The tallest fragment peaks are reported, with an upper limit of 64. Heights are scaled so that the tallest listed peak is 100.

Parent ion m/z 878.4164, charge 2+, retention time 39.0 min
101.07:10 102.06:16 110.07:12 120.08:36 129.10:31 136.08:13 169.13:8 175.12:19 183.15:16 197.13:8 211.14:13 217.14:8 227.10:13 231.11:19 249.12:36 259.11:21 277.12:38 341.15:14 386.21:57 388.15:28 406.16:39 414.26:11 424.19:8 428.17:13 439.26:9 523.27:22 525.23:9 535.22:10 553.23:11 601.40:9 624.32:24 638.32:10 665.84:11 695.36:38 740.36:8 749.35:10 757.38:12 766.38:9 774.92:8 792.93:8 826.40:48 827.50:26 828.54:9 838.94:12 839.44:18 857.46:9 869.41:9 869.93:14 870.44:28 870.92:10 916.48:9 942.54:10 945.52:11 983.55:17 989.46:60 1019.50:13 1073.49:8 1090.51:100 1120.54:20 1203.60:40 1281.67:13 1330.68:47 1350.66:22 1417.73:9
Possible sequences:
#1 EFEFLTYMATHPNR (confidence 0.99)
Modifications: none
Calculated mass: 1754.8086 Da
From protein: Two component transcriptional regulator, winged helix family (Amuc_1728, B2UMJ0)
Position in protein: 162-175
Neutral mass: 1754.818 Da
Order not fixed by the main ion series: E1-F2, P12-N13
Fragment matches:
101.07 10 ?
102.06 16 a_1
110.07 12 imm H
120.08 36 imm F
129.10 31 ?
136.08 13 imm Y
169.13 8 ?
175.12 19 y_1
183.15 16 ?
197.13 8 ?
211.14 13 ?
217.14 8 ?
227.10 13 ?
231.11 19 ?
249.12 36 a_2
259.11 21 b_2-H2O
277.12 38 b_2
341.15 14 ?
386.21 57 y_3
388.15 28 b_3-H2O
406.16 39 b_3
414.26 11 ?
424.19 8 internal FEF
428.17 13 ?
439.26 9 ?
523.27 22 y_4
525.23 9 ?
535.22 10 b_4-H2O
553.23 11 b_4
601.40 9 ?
624.32 24 y_5
638.32 10 ?
665.84 11 ?
695.36 38 y_6
740.36 8 y_12(2+)
749.35 10 b_6-H2O
757.38 12 ?
766.38 9 ?
774.92 8 ?
792.93 8 ?
826.40 48 y_7
827.50 26 ?
828.54 9 ?
838.94 12 ?
839.44 18 ?
857.46 9 ?
869.41 9 prec-H2O(2+)
869.93 14 ?
870.44 28 ?
870.92 10 ?
916.48 9 ?
942.54 10 ?
945.52 11 ?
983.55 17 ?
989.46 60 y_8
1019.50 13 ?
1073.49 8 y_9-NH3
1090.51 100 y_9
1120.54 20 ?
1203.60 40 y_10
1281.67 13 ?
1330.68 47 ?
1350.66 22 y_11
1417.73 9 ?

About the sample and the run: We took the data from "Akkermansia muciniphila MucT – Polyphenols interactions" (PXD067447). This sample is of Akkermansia muciniphila ATCC BAA-835 origin. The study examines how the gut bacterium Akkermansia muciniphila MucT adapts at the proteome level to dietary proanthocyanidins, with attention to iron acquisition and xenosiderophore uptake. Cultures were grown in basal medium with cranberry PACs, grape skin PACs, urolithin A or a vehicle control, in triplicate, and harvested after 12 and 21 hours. Experimental condition: strain: MucT (ATCC BAA-835); material: cells; medium: basal medium; treatment: vehicle control; time: 21 h. Proteolysis was carried out with trypsin. Spectra were recorded on Orbitrap Exploris 480 using HCD fragmentation.